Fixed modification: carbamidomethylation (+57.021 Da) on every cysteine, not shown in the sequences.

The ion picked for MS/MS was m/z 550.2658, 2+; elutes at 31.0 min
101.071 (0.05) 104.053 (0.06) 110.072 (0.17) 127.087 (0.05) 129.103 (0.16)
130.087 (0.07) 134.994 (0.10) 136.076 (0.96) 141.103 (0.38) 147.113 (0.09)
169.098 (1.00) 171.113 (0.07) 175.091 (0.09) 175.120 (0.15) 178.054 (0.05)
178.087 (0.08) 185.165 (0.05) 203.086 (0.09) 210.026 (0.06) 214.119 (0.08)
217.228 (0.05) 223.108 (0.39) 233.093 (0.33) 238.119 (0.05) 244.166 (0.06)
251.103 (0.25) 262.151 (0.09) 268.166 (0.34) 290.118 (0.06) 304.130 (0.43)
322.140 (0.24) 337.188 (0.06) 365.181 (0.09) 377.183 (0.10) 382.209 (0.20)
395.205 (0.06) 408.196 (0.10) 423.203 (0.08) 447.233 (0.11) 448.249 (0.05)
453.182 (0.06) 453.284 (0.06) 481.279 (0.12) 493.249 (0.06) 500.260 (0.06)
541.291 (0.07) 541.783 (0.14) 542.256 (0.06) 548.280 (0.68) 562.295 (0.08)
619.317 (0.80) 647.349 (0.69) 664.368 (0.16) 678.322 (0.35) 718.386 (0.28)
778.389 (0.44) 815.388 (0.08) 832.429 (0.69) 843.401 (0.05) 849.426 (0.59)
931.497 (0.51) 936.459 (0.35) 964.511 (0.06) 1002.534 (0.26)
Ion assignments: {"175.120": "y1", "262.151": "y2", "447.233": "y4", "548.280": "y5", "647.349": "y6", "778.389": "y7", "849.426": "y8", "936.459": "y9", "251.103": "b2", "322.140": "b3", "453.182": "b4", "233.093": "b2-H2O", "304.130": "b3-H2O", "223.108": "a2", "175.091": "AM-CO internal", "203.086": "AM internal", "290.118": "SAM internal", "104.053": "immonium M", "136.076": "immonium Y"}
Candidates: {"YSAMVTNASR": "99%"}
PTMs: none
Monoisotopic mass: 1098.5128 Da
Precursor mass error: +3.9 ppm
Intensity explained: 44%
Bonds covered: 8 of 9
From protein: Dihydroxy-acid dehydratase (ilvD, A0ABT6TIQ8)
Protein positions: 541-550
Precursor neutral mass: 1098.517 Da

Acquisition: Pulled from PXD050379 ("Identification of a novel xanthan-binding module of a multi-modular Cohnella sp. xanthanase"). Organism(s): Cohnella sp. Experimental condition: strain: 56 VKM B-36720; genome: JAZDQE000000000; material: culture supernatant (secretome); extract: in-gel tryptic digest. Digested with trypsin. Instrument: Q Exactive HF; fragmentation: HCD.